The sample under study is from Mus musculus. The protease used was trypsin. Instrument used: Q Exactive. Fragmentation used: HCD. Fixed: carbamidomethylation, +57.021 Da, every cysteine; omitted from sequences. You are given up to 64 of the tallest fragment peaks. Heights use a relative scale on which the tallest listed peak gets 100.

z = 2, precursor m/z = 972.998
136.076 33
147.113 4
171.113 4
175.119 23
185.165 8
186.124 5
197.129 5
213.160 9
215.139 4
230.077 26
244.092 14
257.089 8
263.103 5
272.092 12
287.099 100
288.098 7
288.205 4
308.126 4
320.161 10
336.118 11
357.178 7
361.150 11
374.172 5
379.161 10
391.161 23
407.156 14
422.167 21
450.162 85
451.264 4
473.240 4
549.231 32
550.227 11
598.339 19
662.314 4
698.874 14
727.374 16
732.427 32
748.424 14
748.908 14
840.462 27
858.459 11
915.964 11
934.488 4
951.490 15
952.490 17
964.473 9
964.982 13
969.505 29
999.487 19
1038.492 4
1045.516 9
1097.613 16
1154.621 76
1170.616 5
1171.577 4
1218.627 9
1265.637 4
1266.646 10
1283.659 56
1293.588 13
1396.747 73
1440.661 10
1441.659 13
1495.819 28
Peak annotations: 175.119 is y1, 288.205 is y2, 451.264 is y3, 598.339 is y4, 727.374 is y5, 840.462 is y6, 969.505 is y7, 1154.621 is y9, 1283.659 is y10, 1396.747 is y11, 698.874 is y11(2+), 1495.819 is y12, 858.459 is y14(2+), 915.964 is y15(2+), 230.077 is b2, 287.099 is b3, 450.162 is b4, 549.231 is b5, 662.314 is b6, 951.490 is y7-H2O, 1266.646 is y10-NH3, 422.167 is a4, 964.473 is p-NH3(2+), 185.165 is int. VL-CO, 186.124 is int. GK, 213.160 is int. VL, 320.161 is int. GYV, 336.118 is int. DGY, 136.076 is Imm-Y, 952.490 is y7-H2O isotope, 964.982 is p-NH3(2+) isotope
Candidate peptides:
  (+43.01)-ADGYVLEGKELEFYLR	90%
Modified residues: carbamylation on the N-terminus; Share of listed intensity explained: 71%; Cleavages seen: 14 of 15